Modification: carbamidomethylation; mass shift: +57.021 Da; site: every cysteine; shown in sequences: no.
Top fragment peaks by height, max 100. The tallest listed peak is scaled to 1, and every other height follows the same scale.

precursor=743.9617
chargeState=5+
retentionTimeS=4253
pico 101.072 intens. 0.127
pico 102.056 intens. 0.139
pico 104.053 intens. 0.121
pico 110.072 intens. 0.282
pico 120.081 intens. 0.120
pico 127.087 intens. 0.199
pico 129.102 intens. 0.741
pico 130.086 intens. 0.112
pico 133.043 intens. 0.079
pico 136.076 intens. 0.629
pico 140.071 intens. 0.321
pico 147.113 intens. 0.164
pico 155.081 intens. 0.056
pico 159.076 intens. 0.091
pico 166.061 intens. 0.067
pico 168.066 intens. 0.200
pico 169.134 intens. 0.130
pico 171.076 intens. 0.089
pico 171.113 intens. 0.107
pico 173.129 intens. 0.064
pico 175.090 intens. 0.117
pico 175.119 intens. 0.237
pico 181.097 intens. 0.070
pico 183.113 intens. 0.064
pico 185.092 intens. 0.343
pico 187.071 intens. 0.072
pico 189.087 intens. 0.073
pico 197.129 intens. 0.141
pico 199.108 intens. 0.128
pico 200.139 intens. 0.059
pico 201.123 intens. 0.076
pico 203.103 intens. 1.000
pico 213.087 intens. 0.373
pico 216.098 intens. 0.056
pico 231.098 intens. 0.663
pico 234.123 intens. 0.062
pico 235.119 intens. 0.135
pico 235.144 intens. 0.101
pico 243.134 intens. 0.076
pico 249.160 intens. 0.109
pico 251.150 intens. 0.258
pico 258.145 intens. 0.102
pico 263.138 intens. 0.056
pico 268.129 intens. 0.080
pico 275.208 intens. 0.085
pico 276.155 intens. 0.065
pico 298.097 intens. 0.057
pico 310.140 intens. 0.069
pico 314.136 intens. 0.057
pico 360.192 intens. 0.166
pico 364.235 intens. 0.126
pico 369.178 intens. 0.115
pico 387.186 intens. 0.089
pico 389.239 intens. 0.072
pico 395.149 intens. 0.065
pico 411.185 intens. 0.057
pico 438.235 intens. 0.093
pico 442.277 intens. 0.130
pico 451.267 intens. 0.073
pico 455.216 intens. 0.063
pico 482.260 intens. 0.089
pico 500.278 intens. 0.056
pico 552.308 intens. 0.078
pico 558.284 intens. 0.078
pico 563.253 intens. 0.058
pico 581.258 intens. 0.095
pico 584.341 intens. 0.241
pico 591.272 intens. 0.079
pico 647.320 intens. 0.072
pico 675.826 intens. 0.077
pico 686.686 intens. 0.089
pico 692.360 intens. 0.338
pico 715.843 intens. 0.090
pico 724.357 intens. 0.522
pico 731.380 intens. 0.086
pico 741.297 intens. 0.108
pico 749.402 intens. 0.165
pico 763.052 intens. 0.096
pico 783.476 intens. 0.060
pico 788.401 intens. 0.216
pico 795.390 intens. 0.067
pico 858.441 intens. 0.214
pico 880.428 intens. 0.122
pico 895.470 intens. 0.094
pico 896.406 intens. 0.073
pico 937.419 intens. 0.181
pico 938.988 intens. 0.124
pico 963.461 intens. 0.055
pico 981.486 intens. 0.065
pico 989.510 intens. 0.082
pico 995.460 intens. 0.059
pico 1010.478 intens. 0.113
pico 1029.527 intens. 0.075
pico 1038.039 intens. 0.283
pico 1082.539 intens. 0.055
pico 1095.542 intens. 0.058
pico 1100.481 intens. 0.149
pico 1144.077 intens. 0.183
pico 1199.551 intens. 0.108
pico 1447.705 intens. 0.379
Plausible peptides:
1) TETSASPHCPVYVPDPTSTIKPGPNSHNSNTPGIR, probability 90%
Modifications: only the fixed ones; Calculated monoisotopic mass: 3714.7696 Da; Precursor mass error: +0.7 ppm; Backbone bonds with an ion: 15 of 34; Species: Homo sapiens; Observed mass: 3714.772 Da; Residues the ladder does not order: T1-E2, T3-V13, T19-I20, P24-N25, S26-H27, N28-T31, P32-I34
What each peak is:
102.056  E immonium
110.072  H immonium
127.087  PG-CO internal
133.043  C(cam) immonium
136.076  Y immonium
155.081  PG internal
159.076  SA internal
169.134  PV-CO internal
171.076  TS-H2O internal
171.113  GI internal
175.119  y(1)+
181.097  PT-H2O internal
185.092  SP internal
189.087  TS internal
197.129  PV internal
199.108  PT internal
203.103  a(2)+
213.087  b(2)-H2O+
216.098  NT internal
231.098  b(2)+
235.119  PH internal
235.144  VY-CO internal
263.138  VY internal
298.097  HC internal
310.140  PDP internal
314.136  b(3)-H2O+
360.192  PVY internal
387.186  PTST internal
395.149  PHC internal
411.185  PDPT internal
442.277  y(4)+
591.272  PHCPV internal
647.320  y(12)++
675.826  y(13)++
692.360  y(20)+++
715.843  y(14)-NH3++
724.357  y(14)++
763.052  y(22)+++
788.401  y(15)++
858.441  y(8)+
895.470  y(17)++
938.988  y(18)++
989.510  y(19)++
1029.527  y(20)-NH3++
1038.039  y(20)++
1082.539  y(10)+
1095.542  y(21)++
1144.077  y(22)++
1447.705  y(14)+

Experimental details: Sample: Homo sapiens. The sample: material: peripheral blood mononuclear cells; treatment: inflammatory stimulation; extract: nuclear proteins; method: Q Exactive LC-MS/MS. Digestion: trypsin. How were the ions fragmented? By HCD.